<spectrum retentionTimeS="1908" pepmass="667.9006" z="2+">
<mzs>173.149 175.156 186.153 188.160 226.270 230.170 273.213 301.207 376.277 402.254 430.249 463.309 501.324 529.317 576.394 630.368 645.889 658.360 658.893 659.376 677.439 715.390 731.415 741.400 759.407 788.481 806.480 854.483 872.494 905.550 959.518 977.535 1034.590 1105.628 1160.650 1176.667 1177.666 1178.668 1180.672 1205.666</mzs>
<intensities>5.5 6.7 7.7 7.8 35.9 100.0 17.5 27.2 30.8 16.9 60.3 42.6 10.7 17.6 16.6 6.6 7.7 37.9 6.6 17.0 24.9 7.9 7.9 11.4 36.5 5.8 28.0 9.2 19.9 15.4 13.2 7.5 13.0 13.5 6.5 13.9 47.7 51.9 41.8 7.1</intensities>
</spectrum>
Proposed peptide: (tmt)-AEVETISK(tmt) - high, 99%
Calculated monoisotopic mass: 1333.7859 Da
Precursor mass error: +0.6 ppm
Explained intensity: 66%
Bond coverage: 7 of 7
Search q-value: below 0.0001
Organism: Homo sapiens
Precursor neutral mass: 1333.787 Da
Order not shown by the fragments: none
Interpreted peaks:
cleaved tag: 230.170
b2: 430.249
y2: 463.309
b4: 658.360
b5: 759.407
y1: 376.277
y5: 806.480
b1: 301.207
y4: 677.439
b6: 872.494
b3: 529.317
a1: 273.213
a2: 402.254
y3: 576.394
y6: 905.550
b7: 959.518
y7: 1034.590
b5-H2O: 741.400
a3: 501.324
b6-H2O: 854.483
a5: 731.415
a4: 630.368
precursor-H2O++: 658.893

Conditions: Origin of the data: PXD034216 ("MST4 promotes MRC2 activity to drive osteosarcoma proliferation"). The sample was taken from Homo sapiens. Sample details: strain: SaOS-2; material: osteosarcoma cells; tmt mix: MST4 overexpression and empty vector control, three replicates each. The protein sample was treated with trypsin for digestion. Note that the data were acquired on Orbitrap Fusion with HCD fragmentation.